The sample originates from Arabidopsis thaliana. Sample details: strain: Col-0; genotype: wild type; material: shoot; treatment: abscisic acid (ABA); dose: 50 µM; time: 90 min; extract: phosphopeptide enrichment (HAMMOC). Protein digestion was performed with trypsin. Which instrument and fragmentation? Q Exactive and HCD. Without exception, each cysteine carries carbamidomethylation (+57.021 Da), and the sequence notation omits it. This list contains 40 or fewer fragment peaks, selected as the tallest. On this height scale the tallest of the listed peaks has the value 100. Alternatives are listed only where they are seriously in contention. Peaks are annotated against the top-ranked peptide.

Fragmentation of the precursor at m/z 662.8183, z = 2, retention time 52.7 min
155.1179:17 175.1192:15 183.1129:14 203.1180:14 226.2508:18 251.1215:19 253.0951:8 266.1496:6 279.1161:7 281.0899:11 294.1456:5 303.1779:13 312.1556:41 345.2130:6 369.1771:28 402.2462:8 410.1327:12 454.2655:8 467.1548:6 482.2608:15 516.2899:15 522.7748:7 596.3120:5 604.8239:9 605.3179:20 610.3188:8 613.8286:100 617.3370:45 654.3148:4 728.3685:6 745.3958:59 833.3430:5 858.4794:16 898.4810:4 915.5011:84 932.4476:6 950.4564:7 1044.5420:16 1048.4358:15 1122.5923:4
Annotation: 613.8286 (precursor-98(2+)) | 915.5011 (y8) | 745.3958 (y6) | 617.3370 (y5) | 312.1556 (b3-98) | 369.1771 (b4-98) | 1044.5420 (y9) | 858.4794 (y7) | 482.2608 (b5-98) | 516.2899 (y4) | 175.1192 (y1) | 183.1129 (b2-98) | 303.1779 (y2) | 410.1327 (b3) | 281.0899 (b2) | 253.0951 (a2) | 610.3188 (b6-98) | 402.2462 (y3) | 522.7748 (y9(2+)) | 728.3685 (y6-17) | 467.1548 (b4) | 898.4810 (y8-17)
Peptide call: S(ph)LEGLQTNVQR
Probability: 0.99
PTMs: phosphorylation on S1
Measured neutral mass: 1323.622 Da
Residues the ladder does not order: S1-L2